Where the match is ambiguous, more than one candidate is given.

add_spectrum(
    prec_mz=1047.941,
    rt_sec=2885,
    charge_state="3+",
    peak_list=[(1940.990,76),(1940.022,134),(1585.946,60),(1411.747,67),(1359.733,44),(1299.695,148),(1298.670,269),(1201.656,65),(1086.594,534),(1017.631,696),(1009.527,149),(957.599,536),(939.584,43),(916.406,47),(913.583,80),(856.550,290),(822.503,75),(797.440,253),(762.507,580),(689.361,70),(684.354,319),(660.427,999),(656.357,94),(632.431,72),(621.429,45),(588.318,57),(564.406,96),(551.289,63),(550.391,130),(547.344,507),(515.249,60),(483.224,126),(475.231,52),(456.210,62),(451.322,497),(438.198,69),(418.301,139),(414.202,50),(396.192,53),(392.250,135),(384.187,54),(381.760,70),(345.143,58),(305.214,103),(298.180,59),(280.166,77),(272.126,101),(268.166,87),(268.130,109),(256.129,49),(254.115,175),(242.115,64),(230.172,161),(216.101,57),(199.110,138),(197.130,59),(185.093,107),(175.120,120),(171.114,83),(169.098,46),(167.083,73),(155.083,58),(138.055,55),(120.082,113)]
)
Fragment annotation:
451.322: y1
564.406: y2
762.507: y4
381.760: y4 2+
1017.631: y7
418.301: b1
547.344: b2
660.427: b3
856.550: b5
957.599: b6
939.584: b6-H2O
632.431: a3
155.083: internal PG
167.083: internal PS-H2O
171.114: internal TP-CO
185.093: internal PS
197.130: internal PV
199.110: internal TP
216.101: internal SQ
254.115: internal PSS-H2O
256.129: internal PGT
268.166: internal IPG
272.126: internal PSS
414.202: internal PTSQ
456.210: internal PSSPS
305.214: whole tag
Matches:
1. [TMTpro]-IEIPVTPTSQSVPSSPSIPGTPTLK[TMTpro] (prob. 90%)
Modified residues: a TMTpro tag on the N-terminus and a TMTpro tag on K25
Formula: C129[13C]14H239N29[15N]4O44
Matched intensity: 58%
Cleavages seen: 9 of 24
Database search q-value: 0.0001
Source protein: mRNA (2'-O-methyladenosine-N(6)-)-methyltransferase (Pcif1, P59114)
Species: Mus musculus
Precursor neutral mass: 3140.801 Da
Order not fixed by the main ion series: P4-V5, P7-I18, P19-T21, P22-T23

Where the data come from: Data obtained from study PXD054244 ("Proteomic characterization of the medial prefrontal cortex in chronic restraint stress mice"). Sample species: Mus musculus. Recorded for this sample: material: medial prefrontal cortex. The protease here was trypsin. Source instrument: Orbitrap Fusion Lumos.